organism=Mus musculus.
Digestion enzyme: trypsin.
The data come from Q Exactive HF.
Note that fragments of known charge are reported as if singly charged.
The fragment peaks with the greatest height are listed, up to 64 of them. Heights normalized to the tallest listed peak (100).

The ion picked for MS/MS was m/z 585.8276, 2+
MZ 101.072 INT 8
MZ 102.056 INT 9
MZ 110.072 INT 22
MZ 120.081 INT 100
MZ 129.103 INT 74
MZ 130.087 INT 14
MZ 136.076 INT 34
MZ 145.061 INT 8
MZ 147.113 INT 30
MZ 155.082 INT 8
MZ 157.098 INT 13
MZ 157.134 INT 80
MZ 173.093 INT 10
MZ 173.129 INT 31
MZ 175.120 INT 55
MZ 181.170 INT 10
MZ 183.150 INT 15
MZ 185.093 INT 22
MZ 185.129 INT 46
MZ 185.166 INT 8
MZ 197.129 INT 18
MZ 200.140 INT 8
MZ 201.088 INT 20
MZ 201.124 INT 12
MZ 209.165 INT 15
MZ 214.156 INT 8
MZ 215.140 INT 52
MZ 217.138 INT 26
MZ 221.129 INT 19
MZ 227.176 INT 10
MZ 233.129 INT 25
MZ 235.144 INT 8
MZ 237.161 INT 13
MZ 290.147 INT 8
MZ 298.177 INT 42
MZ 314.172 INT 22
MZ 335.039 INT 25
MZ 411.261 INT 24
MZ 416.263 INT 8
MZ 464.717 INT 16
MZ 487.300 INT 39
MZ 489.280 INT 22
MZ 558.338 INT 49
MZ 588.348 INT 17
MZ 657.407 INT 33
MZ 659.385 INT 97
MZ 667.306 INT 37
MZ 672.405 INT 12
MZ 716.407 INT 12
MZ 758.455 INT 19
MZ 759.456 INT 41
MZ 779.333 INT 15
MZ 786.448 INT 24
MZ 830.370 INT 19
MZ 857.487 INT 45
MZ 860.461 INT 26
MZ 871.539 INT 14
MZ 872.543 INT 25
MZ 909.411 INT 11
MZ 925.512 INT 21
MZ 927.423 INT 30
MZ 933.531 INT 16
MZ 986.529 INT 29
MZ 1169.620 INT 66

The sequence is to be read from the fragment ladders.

For precursor m/z 585.8276 and charge 2+: neutral mass 1169.641 Da.

Here is the y series, read from the C-terminus and starting from water plus a proton (19.018):
y1 175.120: +156.102 = R
y3 416.263: +241.143 = a gap that fits L/I + Q (order open)
y4 487.300: +71.037 = A
y5 558.338: +71.038 = A
y6 657.407: +99.069 = V
y7 786.448: +129.041 = E
y8 857.487: +71.039 = A
y9 986.529: +129.042 = E
Remaining mass between the last y ion and MH+: 184.12 = a gap that fits A + L/I (order open)

Series: b; read from: N-terminus; start: a proton (1.007):
b2 185.129: +184.122 = a gap that fits A + L/I (order open)
b3 314.172: +129.043 = E

So far the sequence reads [184.122 Da]EAEVAA[241.143 Da]R, with masses in place of the unread parts.

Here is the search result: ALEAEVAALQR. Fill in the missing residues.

AL weighs 184.121, for the gap of 184.122.
LQ weighs 241.143, for the gap of 241.143.
Calculated mass 1169.640 Da; observed 1169.641 Da.

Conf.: 99%
Marked peaks:
y1: 175.120
y3: 416.263
y4: 487.300
y5: 558.338
y6: 657.407
y7: 786.448
y8: 857.487
y9: 986.529
b2: 185.129
b3: 314.172
a2: 157.134
Q immonium: 101.072
E immonium: 102.056